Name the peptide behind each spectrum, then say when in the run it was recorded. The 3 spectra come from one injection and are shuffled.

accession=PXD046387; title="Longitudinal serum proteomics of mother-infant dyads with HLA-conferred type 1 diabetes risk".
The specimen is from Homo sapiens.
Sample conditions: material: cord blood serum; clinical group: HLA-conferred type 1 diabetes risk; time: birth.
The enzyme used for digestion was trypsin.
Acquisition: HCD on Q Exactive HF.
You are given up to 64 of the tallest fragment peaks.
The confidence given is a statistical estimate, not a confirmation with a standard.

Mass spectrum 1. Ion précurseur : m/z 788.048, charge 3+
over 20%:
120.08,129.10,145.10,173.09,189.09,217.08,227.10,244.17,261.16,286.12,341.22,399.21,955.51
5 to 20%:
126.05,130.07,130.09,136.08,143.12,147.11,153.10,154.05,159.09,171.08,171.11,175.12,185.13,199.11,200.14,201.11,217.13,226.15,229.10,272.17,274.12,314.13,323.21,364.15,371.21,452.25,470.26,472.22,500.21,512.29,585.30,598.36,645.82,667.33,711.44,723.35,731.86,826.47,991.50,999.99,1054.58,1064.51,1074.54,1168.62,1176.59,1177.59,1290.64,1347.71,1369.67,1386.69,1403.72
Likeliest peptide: SEFPESWLW[Dioxidation]NVEDLKEPPK - strong, 90%
Fragment annotation: 120.08 [F immonium]; 129.10 [y1-H2O]; 130.09 [y1-NH3]; 147.11 [y1]; 159.09 [W immonium]; 171.11 [y3^2]; 189.09 [a2]; 199.11 [internal-PE-CO]; 217.08 [b2]; 226.15 [y2-H2O]; 227.10 [internal-PE]; 244.17 [y2]; 274.12 [internal-SW]; 314.13 [internal-PES]; 323.21 [y3-H2O]; 341.22 [y3]; 364.15 [b3]; 452.25 [y4-H2O]; 470.26 [y4]; 500.21 [internal-PESW]; 598.36 [y5]; 711.44 [y6]; 826.47 [y7]; 955.51 [y8]; 999.99 [y16^2]; 1054.58 [y9]; 1168.62 [y10]; 1369.67 [y11-NH3]; 1386.69 [y11]
Recorded at 35.1 min

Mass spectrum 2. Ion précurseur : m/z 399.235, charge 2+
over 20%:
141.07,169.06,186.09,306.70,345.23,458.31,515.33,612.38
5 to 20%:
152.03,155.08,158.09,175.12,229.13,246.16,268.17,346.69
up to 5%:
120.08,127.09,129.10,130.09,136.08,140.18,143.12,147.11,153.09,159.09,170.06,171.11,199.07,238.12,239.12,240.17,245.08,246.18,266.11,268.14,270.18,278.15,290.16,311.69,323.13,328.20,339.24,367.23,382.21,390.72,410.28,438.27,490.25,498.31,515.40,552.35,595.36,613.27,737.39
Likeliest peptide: ANPGLVAR - very strong, 99%
Fragment annotation: 127.09 [internal-PG-CO]; 143.12 [internal-GL-CO]; 155.08 [internal-PG]; 158.09 [a2]; 169.06 [b2-NH3]; 170.06 [b2-NH3 isotope]; 171.11 [internal-GL]; 175.12 [y1]; 186.09 [b2]; 229.13 [y2-NH3]; 246.16 [y2]; 266.11 [b3-NH3]; 268.17 [internal-PGL]; 270.18 [internal-GLV]; 306.70 [y6^2]; 323.13 [b4-NH3]; 328.20 [y3-NH3]; 345.23 [y3]; 367.23 [internal-PGLV]; 382.21 [internal-NPGL]; 390.72 [precursor-NH3^2]; 438.27 [internal-PGLVA]; 458.31 [y4]; 498.31 [y5-NH3]; 515.33 [y5]; 595.36 [y6-NH3]; 612.38 [y6]
Recorded at 11.2 min

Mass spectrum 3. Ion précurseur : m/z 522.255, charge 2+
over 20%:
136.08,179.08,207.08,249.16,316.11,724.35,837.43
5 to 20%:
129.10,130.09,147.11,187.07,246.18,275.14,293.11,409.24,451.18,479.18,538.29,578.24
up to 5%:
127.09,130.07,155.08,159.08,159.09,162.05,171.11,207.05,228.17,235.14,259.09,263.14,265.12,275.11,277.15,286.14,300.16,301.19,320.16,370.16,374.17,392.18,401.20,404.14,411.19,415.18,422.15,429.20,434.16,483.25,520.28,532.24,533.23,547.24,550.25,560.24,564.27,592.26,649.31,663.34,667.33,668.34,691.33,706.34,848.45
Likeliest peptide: [Carbamyl]-YLGEEYVK - strong, 90%
Fragment annotation: 129.10 [y1-H2O]; 130.09 [y1-NH3]; 136.08 [Y immonium]; 147.11 [y1]; 159.08 [internal-GE-CO]; 171.11 [internal-LG]; 179.08 [a1]; 187.07 [internal-GE]; 207.08 [b1]; 228.17 [y2-H2O]; 235.14 [internal-YV-CO]; 246.18 [y2]; 259.09 [internal-EE]; 263.14 [internal-YV]; 265.12 [internal-EY-CO]; 293.11 [internal-EY]; 300.16 [internal-LGE]; 316.11 [internal-GEE]; 320.16 [b2]; 374.17 [internal-EYV-H2O]; 392.18 [internal-EYV]; 404.14 [internal-EEY-H2O]; 409.24 [y3]; 422.15 [internal-EEY]; 429.20 [internal-LGEE]; 479.18 [internal-GEEY]; 520.28 [y4-H2O]; 538.29 [y4]; 649.31 [y5-H2O]; 667.33 [y5]; 706.34 [y6-H2O]; 724.35 [y6]; 837.43 [y7]
Recorded at 29.4 min